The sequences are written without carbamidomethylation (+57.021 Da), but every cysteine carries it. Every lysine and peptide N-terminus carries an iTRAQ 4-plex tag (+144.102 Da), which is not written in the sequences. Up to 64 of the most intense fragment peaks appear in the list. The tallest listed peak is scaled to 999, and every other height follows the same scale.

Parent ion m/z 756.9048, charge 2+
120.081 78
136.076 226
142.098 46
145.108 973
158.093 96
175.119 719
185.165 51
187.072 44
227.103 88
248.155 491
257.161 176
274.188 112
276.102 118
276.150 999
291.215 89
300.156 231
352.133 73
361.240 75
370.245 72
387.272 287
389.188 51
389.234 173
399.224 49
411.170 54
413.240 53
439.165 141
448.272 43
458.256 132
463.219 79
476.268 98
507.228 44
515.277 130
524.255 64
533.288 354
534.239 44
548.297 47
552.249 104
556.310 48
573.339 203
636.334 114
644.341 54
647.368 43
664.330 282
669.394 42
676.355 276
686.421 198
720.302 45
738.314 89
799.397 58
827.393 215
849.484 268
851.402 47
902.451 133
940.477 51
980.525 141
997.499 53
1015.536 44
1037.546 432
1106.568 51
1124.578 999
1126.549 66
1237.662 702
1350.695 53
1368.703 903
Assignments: 136.076 -> imm Y, 145.108 -> intact tag, 158.093 -> y1-NH3, 175.119 -> y1, 187.072 -> int(GE), 248.155 -> a1, 257.161 -> y2-NH3, 274.188 -> y2, 276.102 -> int(SGM), 276.150 -> b1, 300.156 -> int(LGE), 352.133 -> int(GMY), 361.240 -> a2, 370.245 -> y3-NH3, 387.272 -> y3, 389.188 -> int(ISGM), 389.234 -> b2, 399.224 -> int(GEIV), 413.240 -> int(LGEI), 439.165 -> int(SGMY), 448.272 -> a3, 458.256 -> b3-H2O, 463.219 -> int(YLGE), 476.268 -> b3, 515.277 -> b4-H2O, 533.288 -> b4, 556.310 -> y5-NH3, 573.339 -> y5, 636.334 -> a5, 664.330 -> b5, 669.394 -> y6-NH3, 686.421 -> y6, 799.397 -> a6, 827.393 -> b6, 849.484 -> y7, 940.477 -> b7, 980.525 -> y8, 997.499 -> b8, 1037.546 -> y9, 1106.568 -> y10-H2O, 1124.578 -> y10, 1126.549 -> b9, 1237.662 -> y11
Plausible peptides: {"MISGMYLGEIVR": "99%"}
Explained intensity: 81%
Cleavages seen: 11 of 11
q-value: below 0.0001
Observed mass: 1511.795 Da
Order not shown by the fragments: none

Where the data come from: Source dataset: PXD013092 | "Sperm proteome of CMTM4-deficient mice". The sample is from Mus musculus. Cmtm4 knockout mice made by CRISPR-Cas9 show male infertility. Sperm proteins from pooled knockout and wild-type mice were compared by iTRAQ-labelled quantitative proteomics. Sample conditions: material: sperm; itraq mix: Cmtm4 knockout and wild type. Protease for the digest: trypsin. Instrument of acquisition: Q Exactive.